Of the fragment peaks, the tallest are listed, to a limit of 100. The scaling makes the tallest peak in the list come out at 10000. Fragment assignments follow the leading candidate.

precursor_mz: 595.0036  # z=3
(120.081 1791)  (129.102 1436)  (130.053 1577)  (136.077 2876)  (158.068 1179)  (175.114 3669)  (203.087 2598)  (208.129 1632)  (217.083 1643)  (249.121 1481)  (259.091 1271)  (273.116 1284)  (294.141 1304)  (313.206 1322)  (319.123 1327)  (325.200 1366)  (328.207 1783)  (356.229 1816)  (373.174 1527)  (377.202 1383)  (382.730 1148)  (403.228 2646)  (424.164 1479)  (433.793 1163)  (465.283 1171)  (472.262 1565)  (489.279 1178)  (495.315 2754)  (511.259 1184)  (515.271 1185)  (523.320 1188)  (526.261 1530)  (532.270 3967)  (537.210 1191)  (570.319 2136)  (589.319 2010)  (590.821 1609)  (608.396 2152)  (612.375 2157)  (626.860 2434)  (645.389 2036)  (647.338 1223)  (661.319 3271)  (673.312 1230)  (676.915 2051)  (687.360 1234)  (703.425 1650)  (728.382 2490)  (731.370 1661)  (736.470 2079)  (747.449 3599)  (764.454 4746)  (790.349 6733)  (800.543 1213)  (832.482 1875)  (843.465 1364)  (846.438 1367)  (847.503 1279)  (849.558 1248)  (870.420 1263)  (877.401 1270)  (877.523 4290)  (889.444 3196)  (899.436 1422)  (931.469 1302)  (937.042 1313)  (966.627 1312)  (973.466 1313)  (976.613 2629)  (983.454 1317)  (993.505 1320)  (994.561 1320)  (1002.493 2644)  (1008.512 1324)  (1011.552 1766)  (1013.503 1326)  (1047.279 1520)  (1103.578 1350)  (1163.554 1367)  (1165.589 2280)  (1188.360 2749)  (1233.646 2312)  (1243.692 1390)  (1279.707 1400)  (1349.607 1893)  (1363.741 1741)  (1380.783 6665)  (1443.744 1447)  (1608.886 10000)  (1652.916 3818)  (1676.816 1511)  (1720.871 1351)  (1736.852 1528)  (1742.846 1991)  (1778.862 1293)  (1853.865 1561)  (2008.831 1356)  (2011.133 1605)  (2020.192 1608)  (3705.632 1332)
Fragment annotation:
175.11,y(1)
403.23,y(3)
532.27,y(4)
661.32,y(5)
790.35,y(6)
889.44,y(7)
1002.49,y(8)
1243.69,y(10)
1380.78,b(11)
747.45,b(12)++
1608.89,b(13)
273.12,y(2)-NH3
1652.92,y(13)-NH3
523.32,b(4)-NH3
764.45,b(6)-NH3
382.73,b(6)-NH3++
877.52,b(7)-NH3
976.61,b(8)-NH3
1363.74,b(11)-NH3
356.23,a(3)
589.32,p-NH3+++
Match: LNRRIQLVEEELDR
Estimated confidence: almost certain, 99%
PTMs: none | Molecular formula: C75H131N25O25 | Share of listed intensity explained: 37% | Bonds covered: 9 of 13 | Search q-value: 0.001 | Precursor neutral mass: 1781.989 Da

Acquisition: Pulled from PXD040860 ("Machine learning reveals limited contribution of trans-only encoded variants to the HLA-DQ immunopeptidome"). Biological source: Homo sapiens. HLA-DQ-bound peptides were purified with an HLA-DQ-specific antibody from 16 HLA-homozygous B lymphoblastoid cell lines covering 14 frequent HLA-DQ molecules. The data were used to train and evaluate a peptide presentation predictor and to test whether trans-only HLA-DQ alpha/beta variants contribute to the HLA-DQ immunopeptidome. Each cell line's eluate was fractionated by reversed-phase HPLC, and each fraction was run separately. Sample conditions: run type: fraction series; strain: IHW09023; material: HLA-homozygous B lymphoblastoid cells; medium: RPMI with 15% fetal bovine serum and sodium pyruvate; extract: HLA-DQ-bound peptides (SPVL3 antibody affinity eluate); fraction: RP-HPLC fraction 22. Take into account that no protease digestion was applied to these peptides. These spectra were measured on TripleTOF 5600.